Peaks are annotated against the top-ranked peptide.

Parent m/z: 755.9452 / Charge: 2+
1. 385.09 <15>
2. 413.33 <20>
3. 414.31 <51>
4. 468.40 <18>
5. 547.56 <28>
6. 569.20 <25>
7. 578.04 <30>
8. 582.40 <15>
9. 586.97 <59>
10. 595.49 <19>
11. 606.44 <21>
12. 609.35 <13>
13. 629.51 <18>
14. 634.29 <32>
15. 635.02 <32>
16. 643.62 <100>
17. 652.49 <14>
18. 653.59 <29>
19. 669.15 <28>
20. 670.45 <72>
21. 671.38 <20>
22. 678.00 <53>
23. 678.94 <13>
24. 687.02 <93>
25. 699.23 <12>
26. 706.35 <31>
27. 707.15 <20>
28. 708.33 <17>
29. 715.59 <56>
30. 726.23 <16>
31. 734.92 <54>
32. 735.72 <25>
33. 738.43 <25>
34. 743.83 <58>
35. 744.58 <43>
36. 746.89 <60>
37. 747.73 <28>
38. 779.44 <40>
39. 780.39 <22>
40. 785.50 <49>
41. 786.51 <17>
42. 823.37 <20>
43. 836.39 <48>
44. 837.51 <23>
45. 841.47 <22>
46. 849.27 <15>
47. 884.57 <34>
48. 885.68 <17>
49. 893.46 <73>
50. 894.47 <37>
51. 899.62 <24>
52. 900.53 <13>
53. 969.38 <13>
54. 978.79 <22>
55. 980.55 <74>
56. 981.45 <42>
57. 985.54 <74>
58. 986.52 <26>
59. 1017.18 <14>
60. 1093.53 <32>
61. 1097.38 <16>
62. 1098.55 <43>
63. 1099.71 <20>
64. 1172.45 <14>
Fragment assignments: y4 (414.31), y6 (670.45), y7 (785.50), y8 (884.57), y9 (985.54), y10 (1098.55), y11++ (606.44), b4 (413.33), b8 (841.47), y6-H2O (652.49), b6-H2O (609.35), p-H2O++ (746.89), y6 iso1 (671.38), y7 iso1 (786.51), y8 iso1 (885.68), y9 iso1 (986.52), y10 iso1 (1099.71)
Peptide: LGEIITVDQKPGLK (almost certain)
Modifications: none; Elemental formula: C68H119N17O21; Precursor neutral mass: 1509.876 Da; Residues whose order the peaks leave open: L1-E3, Q9-K10, P11-K14

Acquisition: Organisms in this study: Bathymodiolus thermophilus and Bathymodiolus azoricus. Conditions of this sample: material: gill tissue. Digestion: trypsin. Fragment masses are of low resolution, good to about 0.5 m/z.